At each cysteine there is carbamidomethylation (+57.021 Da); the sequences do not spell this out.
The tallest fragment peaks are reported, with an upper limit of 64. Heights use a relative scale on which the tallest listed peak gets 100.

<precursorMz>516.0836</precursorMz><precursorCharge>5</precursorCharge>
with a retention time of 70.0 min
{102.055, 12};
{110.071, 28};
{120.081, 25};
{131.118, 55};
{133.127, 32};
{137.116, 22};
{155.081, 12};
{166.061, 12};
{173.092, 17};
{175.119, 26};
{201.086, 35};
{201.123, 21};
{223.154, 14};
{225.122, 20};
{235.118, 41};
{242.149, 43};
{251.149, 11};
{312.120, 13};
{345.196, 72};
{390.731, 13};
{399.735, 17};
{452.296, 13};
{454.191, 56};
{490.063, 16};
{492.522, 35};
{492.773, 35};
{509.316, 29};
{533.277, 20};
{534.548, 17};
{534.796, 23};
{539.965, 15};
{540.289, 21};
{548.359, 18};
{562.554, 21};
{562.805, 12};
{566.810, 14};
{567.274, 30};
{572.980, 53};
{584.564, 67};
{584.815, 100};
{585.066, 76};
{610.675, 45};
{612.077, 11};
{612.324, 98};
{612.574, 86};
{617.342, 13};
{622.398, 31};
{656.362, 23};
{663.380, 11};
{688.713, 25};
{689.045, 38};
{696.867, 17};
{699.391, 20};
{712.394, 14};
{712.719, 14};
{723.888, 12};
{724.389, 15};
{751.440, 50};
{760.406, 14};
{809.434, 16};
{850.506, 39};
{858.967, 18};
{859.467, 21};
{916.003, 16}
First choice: LQAEAPHIVVGTPGRVFDMLNRR
P(correct): 0.90
Alternatives: none found
Molecular formula: C113H186N36O31S; Monoisotopic mass: 2575.3805 Da; Precursor mass error: +0.4 ppm; Matched intensity: 26%; Protein match: Eukaryotic initiation factor 4A-II (EIF4A2, Q14240); Organism: Homo sapiens; Neutral mass: 2575.382 Da
Fragment annotation:
345.196 → y_5++
572.980 → y_15+++
610.675 → y_16+++
242.149 → b_2
689.045 → y_18+++ isotope
110.071 → imm. H
175.119 → y_1
688.713 → y_18+++
120.081 → imm. F
656.362 → y_17+++
859.467 → parent+++
225.122 → b_2-NH3
858.967 → y_15++
809.434 → y_14++
712.394 → y_19+++
102.055 → imm. E

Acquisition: Sample source (organism): Homo sapiens. Sample details: extract: whole proteome; method: triplex SILAC (light/medium/heavy), basic reversed-phase fractionation, Q Exactive; silac mix: light lenalidomide 1 uM, medium lenalidomide 10 uM, heavy DMSO; fraction: 06. Enzymatic digestion was performed using trypsin. Fragmentation: HCD.